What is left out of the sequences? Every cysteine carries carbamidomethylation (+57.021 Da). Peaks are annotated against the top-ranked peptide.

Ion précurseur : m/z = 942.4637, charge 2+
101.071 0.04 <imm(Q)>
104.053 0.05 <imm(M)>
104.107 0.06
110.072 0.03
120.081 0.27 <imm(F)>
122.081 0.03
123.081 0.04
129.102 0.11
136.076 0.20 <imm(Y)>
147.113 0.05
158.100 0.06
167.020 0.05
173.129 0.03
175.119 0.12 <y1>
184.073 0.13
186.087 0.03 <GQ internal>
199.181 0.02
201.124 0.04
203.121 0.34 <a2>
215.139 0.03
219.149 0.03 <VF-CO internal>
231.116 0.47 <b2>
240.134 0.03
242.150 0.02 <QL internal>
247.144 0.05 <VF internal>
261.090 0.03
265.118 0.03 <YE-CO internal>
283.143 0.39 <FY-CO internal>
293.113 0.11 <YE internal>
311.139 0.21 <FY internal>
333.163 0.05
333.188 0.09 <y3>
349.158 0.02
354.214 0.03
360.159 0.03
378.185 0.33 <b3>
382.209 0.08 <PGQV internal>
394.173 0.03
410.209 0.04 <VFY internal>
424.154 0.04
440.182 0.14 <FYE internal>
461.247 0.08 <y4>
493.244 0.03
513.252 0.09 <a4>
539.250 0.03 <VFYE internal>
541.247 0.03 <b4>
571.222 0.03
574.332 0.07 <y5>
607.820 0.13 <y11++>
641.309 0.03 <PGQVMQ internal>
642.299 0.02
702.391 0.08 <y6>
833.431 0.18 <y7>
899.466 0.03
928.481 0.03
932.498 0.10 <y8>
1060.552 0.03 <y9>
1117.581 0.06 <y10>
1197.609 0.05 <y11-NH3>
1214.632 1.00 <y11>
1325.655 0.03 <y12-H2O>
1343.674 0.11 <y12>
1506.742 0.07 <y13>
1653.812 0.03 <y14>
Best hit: MVFYEPGQVMQLQGTR (high, 99%)
Modified residues: none
Elemental formula: C83H130N22O24S2
Theoretical neutral mass: 1882.9070 Da
Cleavages seen: 13 of 15
Precursor neutral mass: 1882.913 Da
Order not fixed by the main ion series: M1-V2, G14-T15

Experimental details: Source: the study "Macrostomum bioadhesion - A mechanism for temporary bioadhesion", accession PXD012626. The sample was taken from Macrostomum lignano. Sample details: strain: DV1. Proteins were cut into peptides with trypsin. Instrument and fragmentation method: Q Exactive, HCD.